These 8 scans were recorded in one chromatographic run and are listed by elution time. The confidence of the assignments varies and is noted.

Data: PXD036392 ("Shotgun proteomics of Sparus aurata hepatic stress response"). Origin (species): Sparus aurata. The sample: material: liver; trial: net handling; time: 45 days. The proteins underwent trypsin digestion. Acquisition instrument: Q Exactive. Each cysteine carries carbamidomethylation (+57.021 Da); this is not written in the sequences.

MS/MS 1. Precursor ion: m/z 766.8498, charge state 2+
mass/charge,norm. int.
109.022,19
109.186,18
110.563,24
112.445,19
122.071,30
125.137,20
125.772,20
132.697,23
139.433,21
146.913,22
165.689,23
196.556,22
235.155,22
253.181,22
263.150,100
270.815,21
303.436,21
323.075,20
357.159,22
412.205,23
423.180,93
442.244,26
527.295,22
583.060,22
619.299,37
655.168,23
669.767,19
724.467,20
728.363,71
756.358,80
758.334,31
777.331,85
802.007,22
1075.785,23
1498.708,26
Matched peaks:
756.358  y6
777.331  b6
758.334  p-NH3++
Interpretation: NCLQNFDLSEHR
Probability: 60%
Alternative assignments: other (prob. 40%)

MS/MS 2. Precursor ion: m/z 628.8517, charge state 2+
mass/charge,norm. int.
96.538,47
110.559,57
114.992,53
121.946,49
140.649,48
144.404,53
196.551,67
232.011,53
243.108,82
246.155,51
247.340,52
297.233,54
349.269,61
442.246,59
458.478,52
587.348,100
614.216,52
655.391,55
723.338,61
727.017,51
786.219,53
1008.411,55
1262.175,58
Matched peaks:
246.155  y2
587.348  y5
243.108  b3
442.246  y8-H2O++
Interpretation: ANGLNTVVLEAR
Probability: 90%
Mods: none; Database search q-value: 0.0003; Protein: Amine oxidase (mao, A0A671TPY8)

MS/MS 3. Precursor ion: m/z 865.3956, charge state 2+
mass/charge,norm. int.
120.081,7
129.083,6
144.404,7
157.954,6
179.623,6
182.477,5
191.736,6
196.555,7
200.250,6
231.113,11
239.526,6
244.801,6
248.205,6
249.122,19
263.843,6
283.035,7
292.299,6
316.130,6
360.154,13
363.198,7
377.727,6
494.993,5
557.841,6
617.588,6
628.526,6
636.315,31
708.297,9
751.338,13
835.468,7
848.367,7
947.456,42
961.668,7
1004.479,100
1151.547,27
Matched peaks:
363.198  y3
636.315  y5
751.338  y6
947.456  y8
1004.479  y9
1151.547  y10
360.154  b3-H2O
708.297  b6-H2O
249.122  a2
120.081  imm F
Interpretation: EFTSNFGPVDCLSTR
Probability: 90%
Mods: only the fixed ones; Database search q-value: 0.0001; Protein: Pyruvate carboxylase (PC, A0A671YZ76)

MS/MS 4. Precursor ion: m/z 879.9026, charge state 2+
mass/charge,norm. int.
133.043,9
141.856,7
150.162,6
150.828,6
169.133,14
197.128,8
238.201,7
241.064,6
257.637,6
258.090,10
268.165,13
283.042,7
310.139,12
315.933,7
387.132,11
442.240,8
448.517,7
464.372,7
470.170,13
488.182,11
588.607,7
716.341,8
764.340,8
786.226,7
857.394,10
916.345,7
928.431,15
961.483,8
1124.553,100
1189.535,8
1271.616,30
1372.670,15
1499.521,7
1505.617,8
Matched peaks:
857.394  y6
928.431  y7
1124.553  y9
1271.616  y10
1372.670  y11
258.090  b2
387.132  b3
488.182  b4
470.170  b4-H2O
133.043  a1
169.133  internal PV-CO
197.128  internal PV
268.165  internal PVA
Interpretation: CPETFPVAQMYPYR
Probability: 90%
Mods: only the fixed ones; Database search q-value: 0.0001; Protein: Zgc:158868 (zgc:158868, A0A671Y4L5)

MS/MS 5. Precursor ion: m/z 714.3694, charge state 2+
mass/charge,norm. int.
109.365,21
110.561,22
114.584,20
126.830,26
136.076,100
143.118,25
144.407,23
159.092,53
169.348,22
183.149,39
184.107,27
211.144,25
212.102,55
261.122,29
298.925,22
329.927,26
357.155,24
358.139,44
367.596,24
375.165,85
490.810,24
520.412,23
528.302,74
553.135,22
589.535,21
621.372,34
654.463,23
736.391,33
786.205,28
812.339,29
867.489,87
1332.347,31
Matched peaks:
528.302  y5
867.489  y8
212.102  b2
375.165  b3
357.155  b3-H2O
358.139  b3-NH3
184.107  a2
183.149  internal PI-CO
211.144  internal PI
261.122  internal PY
621.372  internal PNKPIA
136.076  imm Y
159.092  imm W
Interpretation: NPYWPNKPIADL
Probability: 90%
Mods: none; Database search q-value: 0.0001

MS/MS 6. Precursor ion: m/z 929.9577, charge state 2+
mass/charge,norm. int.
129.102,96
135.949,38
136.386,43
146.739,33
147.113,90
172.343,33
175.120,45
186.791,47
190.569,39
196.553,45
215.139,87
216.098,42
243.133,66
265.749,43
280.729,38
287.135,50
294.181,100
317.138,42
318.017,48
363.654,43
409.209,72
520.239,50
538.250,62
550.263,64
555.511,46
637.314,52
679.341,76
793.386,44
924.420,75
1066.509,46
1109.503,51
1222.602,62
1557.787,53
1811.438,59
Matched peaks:
147.113  y1
294.181  y2
409.209  y3
538.250  y4
637.314  y5
1066.509  y9
243.133  b2
679.341  b6
793.386  b7
924.420  b8
1109.503  b10
1222.602  b11
129.102  y1-H2O
520.239  y4-H2O
215.139  a2
Interpretation: LEADLHNMQGLVEDFK
Probability: 99%
Mods: none; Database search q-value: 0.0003

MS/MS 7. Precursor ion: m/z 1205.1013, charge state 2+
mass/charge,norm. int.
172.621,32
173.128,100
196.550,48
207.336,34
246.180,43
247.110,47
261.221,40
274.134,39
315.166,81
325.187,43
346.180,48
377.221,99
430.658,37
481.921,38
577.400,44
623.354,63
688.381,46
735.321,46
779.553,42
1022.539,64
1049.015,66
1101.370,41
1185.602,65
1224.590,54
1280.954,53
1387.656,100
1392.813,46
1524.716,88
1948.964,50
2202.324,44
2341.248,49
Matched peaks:
246.180  y2
377.221  y3
623.354  y5
1224.590  y11
1387.656  y12
1524.716  y13
315.166  b3
1022.539  b10
1185.602  b11
173.128  a2
325.187  internal INP
Interpretation: SINPLGGFVHYGDVTNDFVMVK
Probability: 90%
Mods: none; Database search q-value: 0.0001; Protein: Large ribosomal subunit protein uL3 (RPL3, A0A671X145)

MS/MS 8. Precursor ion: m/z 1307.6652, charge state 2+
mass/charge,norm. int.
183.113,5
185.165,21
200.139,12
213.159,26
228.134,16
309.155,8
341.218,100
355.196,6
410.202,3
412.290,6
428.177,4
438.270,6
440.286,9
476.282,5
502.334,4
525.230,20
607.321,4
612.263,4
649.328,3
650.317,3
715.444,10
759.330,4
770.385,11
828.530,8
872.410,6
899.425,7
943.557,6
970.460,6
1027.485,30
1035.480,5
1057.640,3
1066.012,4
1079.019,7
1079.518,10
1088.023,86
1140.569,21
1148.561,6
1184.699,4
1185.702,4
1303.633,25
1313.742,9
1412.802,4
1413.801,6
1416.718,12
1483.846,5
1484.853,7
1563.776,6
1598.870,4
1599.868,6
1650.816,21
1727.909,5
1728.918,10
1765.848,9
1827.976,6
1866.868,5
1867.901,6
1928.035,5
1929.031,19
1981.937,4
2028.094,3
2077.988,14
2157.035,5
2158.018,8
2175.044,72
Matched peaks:
476.282  y4
607.321  y5
770.385  y6
899.425  y7
970.460  y8
1027.485  y9
1140.569  y10
1303.633  y11
1416.718  y12
1563.776  y13
1650.816  y14
1765.848  y15
2077.988  y18
2175.044  y19
1088.023  y19++
213.159  b2
341.218  b3
440.286  b4
2157.035  y19-H2O
2158.018  y19-NH3
1079.019  y19-H2O++
1079.518  y19-NH3++
185.165  a2
412.290  a4
200.139  internal VQ-CO
228.134  internal VQ
309.155  internal PPN
410.202  internal PPNT
428.177  internal PNTD
525.230  internal PPNTD
612.263  internal PPNTDS
Interpretation: LVQVPPNTDSFLYLGAEYMTTVR
Probability: 99%
Mods: none; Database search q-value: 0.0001
Another precursor seems to contribute: TVSNPSVTVEDAVEQIDIGGVTLLR, charge 2, m/z 1306.69; its peaks: y4 502.334, y7 715.444, y8 828.530, y9 943.557, y11 1184.699, y12 1313.742, y13 1412.802, y14 1483.846, y15 1598.870, y16 1727.909, y18 1928.035